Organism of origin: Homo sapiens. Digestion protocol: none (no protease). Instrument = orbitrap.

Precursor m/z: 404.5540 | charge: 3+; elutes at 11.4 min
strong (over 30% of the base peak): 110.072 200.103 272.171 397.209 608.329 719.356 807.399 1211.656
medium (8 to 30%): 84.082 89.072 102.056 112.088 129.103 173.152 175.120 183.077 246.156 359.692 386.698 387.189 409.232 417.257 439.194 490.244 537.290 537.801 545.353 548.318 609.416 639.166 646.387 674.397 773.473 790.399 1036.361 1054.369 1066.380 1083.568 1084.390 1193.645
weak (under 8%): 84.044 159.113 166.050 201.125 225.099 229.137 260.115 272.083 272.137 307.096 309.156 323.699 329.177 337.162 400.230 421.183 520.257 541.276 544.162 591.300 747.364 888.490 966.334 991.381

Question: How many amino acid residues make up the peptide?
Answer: A total of 10 residues.

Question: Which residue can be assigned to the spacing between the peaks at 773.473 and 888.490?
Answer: Between the peaks lies a gap of 115.017, matching aspartate (D), for which the residue mass is 115.027.

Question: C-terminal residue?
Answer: K, lysine.

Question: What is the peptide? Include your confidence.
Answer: HSVDVEKNRK
Probability: 0.99

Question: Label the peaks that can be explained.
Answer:
- y3, 417.26
- y4, 545.35
- y5, 674.40
- y6, 773.47
- y7, 888.49
- y9(2+), 537.80
- b2, 225.10
- b4, 439.19
- y1-H2O, 129.10
- y3-NH3, 400.23
- b4-H2O, 421.18
- b5-H2O, 520.26
- precursor, 1211.66
- imm(E-H2O), 84.04
- imm(K-NH3), 84.08
- imm(E), 102.06
- imm(H), 110.07
- imm(R-NH3), 112.09